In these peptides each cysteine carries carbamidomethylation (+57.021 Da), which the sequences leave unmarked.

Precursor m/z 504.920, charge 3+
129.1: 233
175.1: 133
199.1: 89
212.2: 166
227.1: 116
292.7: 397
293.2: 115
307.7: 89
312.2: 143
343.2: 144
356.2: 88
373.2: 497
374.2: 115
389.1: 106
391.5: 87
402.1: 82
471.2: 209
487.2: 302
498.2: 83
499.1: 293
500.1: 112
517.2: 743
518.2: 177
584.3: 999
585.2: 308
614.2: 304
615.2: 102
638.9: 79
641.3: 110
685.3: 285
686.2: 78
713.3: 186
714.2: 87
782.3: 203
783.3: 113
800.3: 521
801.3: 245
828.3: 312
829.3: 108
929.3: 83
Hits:
* KCLDPVDTPNPTR, 99%
Molecular formula: C63H105N19O22S
Calculated mass: 1511.7402 Da
Cleavages seen: 9 of 12
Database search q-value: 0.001
Organism: Homo sapiens
Assigned peaks:
  175.1 y1
  292.7 y5^2+
  307.7 b5^2+
  343.2 y6^2+
  356.2 y3-17
  373.2 y3
  402.1 b3
  487.2 y4
  517.2 b4
  518.2 b4 M+1
  584.3 y5
  585.2 y5 M+1
  614.2 b5
  615.2 b5 M+1
  685.3 y6
  686.2 y6 M+1
  713.3 b6
  714.2 b6 M+1
  782.3 y7-18
  783.3 y7-18 M+1
  800.3 y7
  801.3 y7 M+1
  828.3 b7
  829.3 b7 M+1
  929.3 b8

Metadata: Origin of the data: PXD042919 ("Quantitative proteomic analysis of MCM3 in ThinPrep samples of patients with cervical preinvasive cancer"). The material is from Homo sapiens. Pilot clinical proteomics study testing whether proteins measured in residual ThinPrep cervical cytology samples (notably MCM3 and EVPL) can discriminate women with no lesion (NILM), ASC-US and low-grade lesion or worse (≥LSIL). These runs are the label-free DDA shotgun analyses of individual patient ThinPrep samples, measured in monthly batches on two Orbitrap instruments; targeted PRM was used for quantification. ThinPrep cell pellet lysed in RapiGest, sonicated, reduced, alkylated and trypsin-digested; nanoLC on PepMap C18 with 30 min gradient; DDA top-speed HCD on Orbitrap Fusion or Fusion Lumos; Mascot search. Sample conditions: material: cervical cytology cells (ThinPrep liquid-based sample); method: Orbitrap Fusion Lumos, DDA. Peptides were generated by digestion with trypsin. Fragments were measured at unit resolution, so match them within 0.5 m/z.